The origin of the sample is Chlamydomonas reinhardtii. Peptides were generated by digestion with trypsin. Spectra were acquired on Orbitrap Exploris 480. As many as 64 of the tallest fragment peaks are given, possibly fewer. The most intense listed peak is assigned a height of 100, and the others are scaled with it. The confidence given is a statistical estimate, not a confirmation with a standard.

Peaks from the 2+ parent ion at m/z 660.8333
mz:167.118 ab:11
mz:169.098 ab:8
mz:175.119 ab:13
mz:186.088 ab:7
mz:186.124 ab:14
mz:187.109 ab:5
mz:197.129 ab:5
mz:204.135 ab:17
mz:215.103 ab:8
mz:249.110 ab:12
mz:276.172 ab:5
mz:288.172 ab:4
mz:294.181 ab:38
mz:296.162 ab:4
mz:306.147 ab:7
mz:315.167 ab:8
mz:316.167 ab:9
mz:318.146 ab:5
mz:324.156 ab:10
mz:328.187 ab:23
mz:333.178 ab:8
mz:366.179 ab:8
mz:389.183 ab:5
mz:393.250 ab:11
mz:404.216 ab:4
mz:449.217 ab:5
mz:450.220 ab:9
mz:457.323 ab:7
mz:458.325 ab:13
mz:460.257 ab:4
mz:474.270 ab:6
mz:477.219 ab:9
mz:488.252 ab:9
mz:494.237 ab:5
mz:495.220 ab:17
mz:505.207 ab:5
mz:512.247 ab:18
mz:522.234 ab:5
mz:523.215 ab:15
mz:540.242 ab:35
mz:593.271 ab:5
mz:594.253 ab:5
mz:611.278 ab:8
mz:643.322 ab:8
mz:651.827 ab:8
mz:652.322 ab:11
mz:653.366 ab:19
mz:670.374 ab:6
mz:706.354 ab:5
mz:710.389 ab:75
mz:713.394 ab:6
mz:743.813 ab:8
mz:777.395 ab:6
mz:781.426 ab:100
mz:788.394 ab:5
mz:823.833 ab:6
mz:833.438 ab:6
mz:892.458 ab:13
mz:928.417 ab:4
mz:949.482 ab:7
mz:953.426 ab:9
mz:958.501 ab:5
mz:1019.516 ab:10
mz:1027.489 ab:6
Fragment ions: 294.181 = y2, 393.250 = y3, 653.366 = y5, 710.389 = y6, 781.426 = y7, 892.458 = y8, 949.482 = y9, 540.242 = b5, 611.278 = b6, 306.147 = b6^2+, 928.417 = b9, 1027.489 = b10, 276.172 = y2-18, 522.234 = b5-18, 523.215 = b5-17, 593.271 = b6-18, 594.253 = b6-17, 512.247 = a5, 651.827 = prec-18^2+, 652.322 = prec-17^2+, 318.146 = int GPY, 389.183 = int AGPY
Best match: KENGE(-h2o)AGPYVFK (85%); alternatively another sequence or form (15%)
PTMs: dehydration on E5 | Formula: C61H89N15O18 | Monoisotopic mass: 1319.6510 Da | Share of listed intensity explained: 54% | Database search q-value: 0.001 | Protein: Long-chain-fatty-acid--CoA ligase (CHLRE_13g566650v5, A0A2K3CZB0) | Taxon: Chlamydomonas reinhardtii | Neutral mass: 1319.652 Da | Order not fixed by the main ion series: K1-N3, P8-Y9, F11-K12